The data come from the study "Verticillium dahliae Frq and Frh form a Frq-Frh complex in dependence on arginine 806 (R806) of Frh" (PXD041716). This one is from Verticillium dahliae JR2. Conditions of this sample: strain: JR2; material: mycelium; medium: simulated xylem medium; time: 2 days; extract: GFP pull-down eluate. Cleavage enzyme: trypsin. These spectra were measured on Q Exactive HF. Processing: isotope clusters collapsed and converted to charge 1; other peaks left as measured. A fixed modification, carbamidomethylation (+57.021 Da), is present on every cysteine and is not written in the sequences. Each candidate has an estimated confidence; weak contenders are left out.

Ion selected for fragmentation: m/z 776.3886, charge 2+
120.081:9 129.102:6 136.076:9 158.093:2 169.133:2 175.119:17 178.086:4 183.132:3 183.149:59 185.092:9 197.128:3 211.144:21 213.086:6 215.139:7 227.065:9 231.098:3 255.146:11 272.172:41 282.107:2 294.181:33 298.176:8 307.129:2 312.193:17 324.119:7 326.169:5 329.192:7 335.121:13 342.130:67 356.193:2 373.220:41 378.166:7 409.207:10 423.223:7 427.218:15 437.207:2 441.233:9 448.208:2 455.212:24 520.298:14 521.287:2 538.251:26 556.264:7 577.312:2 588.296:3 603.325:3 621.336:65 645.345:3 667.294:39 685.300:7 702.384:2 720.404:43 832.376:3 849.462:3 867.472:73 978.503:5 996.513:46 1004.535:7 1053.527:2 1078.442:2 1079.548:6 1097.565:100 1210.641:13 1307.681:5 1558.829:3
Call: [Acetyl]-SDPITEFVTFTPR (prob. 99%)
Modifications: acetylation on the N-terminus
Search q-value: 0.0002
Protein: ABM domain-containing protein (BJF96_g2211, A0A2J8F3D9)
Neutral mass: 1550.763 Da
Peak assignments: 120.081 (immonium F), 158.093 (y1-NH3), 175.119 (y1), 183.149 (int PI-CO), 185.092 (int DP-CO), 197.128 (int IT-H2O), 211.144 (int PI), 213.086 (int DP), 215.139 (int IT), 227.065 (b2-H2O), 231.098 (int TE), 255.146 (y2-NH3), 272.172 (y2), 294.181 (int PIT-H2O), 312.193 (int PIT), 324.119 (b3-H2O), 326.169 (int DPI), 342.130 (b3), 356.193 (y3-NH3), 373.220 (y3), 378.166 (int TEF), 427.218 (a4), 437.207 (b4-H2O), 441.233 (int PITE), 455.212 (b4), 538.251 (b5-H2O), 556.264 (b5), 603.325 (y5-H2O), 621.336 (y5), 645.345 (y11-H2O^2), 667.294 (b6-H2O), 685.300 (b6), 702.384 (y6-H2O), 720.404 (y6), 832.376 (b7), 849.462 (y7-H2O), 867.472 (y7), 978.503 (y8-H2O), 996.513 (y8), 1079.548 (y9-H2O), 1097.565 (y9), 1210.641 (y10)